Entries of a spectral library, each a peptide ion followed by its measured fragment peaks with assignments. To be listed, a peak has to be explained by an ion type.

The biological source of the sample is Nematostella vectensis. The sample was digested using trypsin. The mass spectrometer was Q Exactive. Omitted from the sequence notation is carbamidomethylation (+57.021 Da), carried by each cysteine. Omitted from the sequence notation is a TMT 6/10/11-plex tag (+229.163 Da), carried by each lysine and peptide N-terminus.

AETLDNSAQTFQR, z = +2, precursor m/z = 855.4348
Peak: 230.169, Intensity: 100 whole tag
Peak: 175.118, Intensity: 66 y1
Peak: 759.406, Intensity: 48 b5
Peak: 430.248, Intensity: 45 b2
Peak: 951.459, Intensity: 43 y8
Peak: 301.206, Intensity: 36 b1
Peak: 273.211, Intensity: 30 a1
Peak: 120.080, Intensity: 28 Imm-F
Peak: 531.294, Intensity: 22 b3
Peak: 286.149, Intensity: 21 y2-NH3
Peak: 960.479, Intensity: 19 b7
Peak: 644.379, Intensity: 17 b4
Peak: 402.253, Intensity: 16 a2
Peak: 942.469, Intensity: 15 b7-H2O
Peak: 101.071, Intensity: 15 Imm-Q
Peak: 1031.520, Intensity: 14 b8
Peak: 1280.614, Intensity: 14 y11
Peak: 1066.485, Intensity: 10 y9
Peak: 1159.570, Intensity: 10 b9
Peak: 873.447, Intensity: 9 b6
Peak: 551.292, Intensity: 9 y4
Peak: 158.092, Intensity: 9 y1-NH3
Peak: 450.244, Intensity: 9 y3
Peak: 1179.567, Intensity: 8 y10
Peak: 112.087, Intensity: 7 Imm-R-NH3
Peak: 934.436, Intensity: 7 y8-NH3
Peak: 616.385, Intensity: 7 a4
Peak: 1409.650, Intensity: 6 y12
Peak: 433.218, Intensity: 6 y3-NH3
Match probability: 99%

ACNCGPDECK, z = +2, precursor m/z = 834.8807
Peak: 230.170, Intensity: 100 whole tag
Peak: 665.348, Intensity: 20 y3
Peak: 1004.411, Intensity: 19 b7
Peak: 376.275, Intensity: 19 y1
Peak: 826.365, Intensity: 16 prec-NH3^2
Peak: 934.446, Intensity: 15 y6
Peak: 536.305, Intensity: 14 y2
Peak: 301.206, Intensity: 11 b1
Peak: 461.237, Intensity: 9 b2
Peak: 735.310, Intensity: 8 b4
Peak: 575.280, Intensity: 8 b3
Peak: 273.211, Intensity: 7 a1
Peak: 707.315, Intensity: 7 a4
Peak: 825.870, Intensity: 7 prec-H2O^2
Peak: 877.432, Intensity: 7 y5
Peak: 1133.451, Intensity: 6 b8
Peak: 1368.544, Intensity: 6 y9
Peak: 1094.475, Intensity: 6 y7
Peak: 792.324, Intensity: 6 b5
Match probability: 99%

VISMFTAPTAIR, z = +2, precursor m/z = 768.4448
Peak: 230.169, Intensity: 100 whole tag
Peak: 329.237, Intensity: 50 b1
Peak: 1207.645, Intensity: 40 y11
Peak: 175.118, Intensity: 34 y1
Peak: 301.242, Intensity: 34 a1
Peak: 1094.562, Intensity: 33 y10
Peak: 442.321, Intensity: 20 b2
Peak: 979.544, Intensity: 16 b7
Peak: 908.507, Intensity: 15 b6
Peak: 660.391, Intensity: 14 b4
Peak: 529.353, Intensity: 12 b3
Peak: 807.460, Intensity: 12 b5
Peak: 1007.529, Intensity: 11 y9
Peak: 252.133, Intensity: 10 int(TAP-H2O)
Peak: 120.080, Intensity: 9 Imm-F
Peak: 181.096, Intensity: 9 int(PT-H2O)
Peak: 540.311, Intensity: 9 y5-NH3
Peak: 876.489, Intensity: 9 y8
Peak: 557.338, Intensity: 8 y5
Peak: 961.534, Intensity: 8 b7-H2O
Peak: 628.375, Intensity: 8 y6
Peak: 729.421, Intensity: 6 y7
Peak: 270.144, Intensity: 6 int(TAP)
Peak: 890.496, Intensity: 5 b6-H2O
Peak: 199.106, Intensity: 5 int(PT)
Peak: 271.175, Intensity: 4 y2-NH3
Peak: 171.112, Intensity: 4 int(PT-CO)
Peak: 383.227, Intensity: 4 int(PTAI)
Peak: 185.128, Intensity: 4 int(AI)
Peak: 642.383, Intensity: 4 b4-H2O
Peak: 414.325, Intensity: 4 a2
Peak: 759.433, Intensity: 3 prec-H2O^2
Peak: 342.213, Intensity: 3 y3-NH3
Peak: 158.092, Intensity: 3 y1-NH3
Peak: 779.464, Intensity: 3 a5
Peak: 112.087, Intensity: 3 Imm-R-NH3
Peak: 611.348, Intensity: 3 y6-NH3
Peak: 1177.640, Intensity: 3 b9
Peak: 632.396, Intensity: 3 a4
Match probability: 99%

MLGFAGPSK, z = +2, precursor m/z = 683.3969
Peak: 230.169, Intensity: 100 whole tag
Peak: 361.209, Intensity: 41 b1
Peak: 617.378, Intensity: 34 y4
Peak: 376.274, Intensity: 26 y1
Peak: 892.503, Intensity: 24 y7
Peak: 678.381, Intensity: 24 b4
Peak: 688.415, Intensity: 23 y5
Peak: 1005.587, Intensity: 21 y8
Peak: 531.314, Intensity: 20 b3
Peak: 560.357, Intensity: 20 y3
Peak: 474.292, Intensity: 20 b2
Peak: 749.417, Intensity: 19 b5
Peak: 333.214, Intensity: 19 a1
Peak: 806.438, Intensity: 12 b6
Peak: 650.385, Intensity: 11 a4
Peak: 835.483, Intensity: 9 y6
Peak: 446.297, Intensity: 7 a2
Peak: 120.080, Intensity: 5 Imm-F
Peak: 721.424, Intensity: 3 a5
Peak: 990.516, Intensity: 3 b8
Peak: 463.307, Intensity: 2 y2
Match probability: 90%